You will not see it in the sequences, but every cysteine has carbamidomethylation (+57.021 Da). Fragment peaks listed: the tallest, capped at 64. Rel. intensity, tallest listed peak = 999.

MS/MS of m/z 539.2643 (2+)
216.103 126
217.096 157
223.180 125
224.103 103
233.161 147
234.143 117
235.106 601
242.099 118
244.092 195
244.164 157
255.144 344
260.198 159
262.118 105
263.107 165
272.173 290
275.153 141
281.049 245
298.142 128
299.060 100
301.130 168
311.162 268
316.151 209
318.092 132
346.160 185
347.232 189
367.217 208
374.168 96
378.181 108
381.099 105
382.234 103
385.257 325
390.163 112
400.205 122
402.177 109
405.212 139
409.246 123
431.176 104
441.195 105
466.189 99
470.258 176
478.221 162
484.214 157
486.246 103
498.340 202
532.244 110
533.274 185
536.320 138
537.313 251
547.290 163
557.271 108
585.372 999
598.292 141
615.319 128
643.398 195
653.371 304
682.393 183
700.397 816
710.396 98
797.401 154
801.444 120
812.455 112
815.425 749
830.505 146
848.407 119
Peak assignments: 272.173 y2 +PR | 385.257 y3 +L | 498.340 y4 +L | 585.372 y5 +S | 700.397 y6 +D | 815.425 y7 +D | 263.107 b2 +DF | 255.144 y2-NH3 | 682.393 y6-H2O | 235.106 a2 | 298.142 DSL-H2O internal | 316.151 DSL internal | 318.092 DDS internal | 431.176 DDSL internal
Interpretation: DFDDSLLPR, confident
Modified residues: none; Chemical formula: C47H72N12O17; Precursor mass error: +0.2 ppm; Intensity explained: 42%; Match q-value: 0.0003; Order not shown by the fragments: D1-F2, P8-R9

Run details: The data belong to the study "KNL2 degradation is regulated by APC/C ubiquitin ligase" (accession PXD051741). The sample was obtained from Arabidopsis thaliana. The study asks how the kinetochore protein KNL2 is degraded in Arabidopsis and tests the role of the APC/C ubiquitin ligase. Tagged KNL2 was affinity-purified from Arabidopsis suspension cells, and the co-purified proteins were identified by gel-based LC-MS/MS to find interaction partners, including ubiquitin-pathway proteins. The sample: extract: IgG bead affinity purification, in-gel tryptic digest. Protease used: trypsin. Recorded on maXis.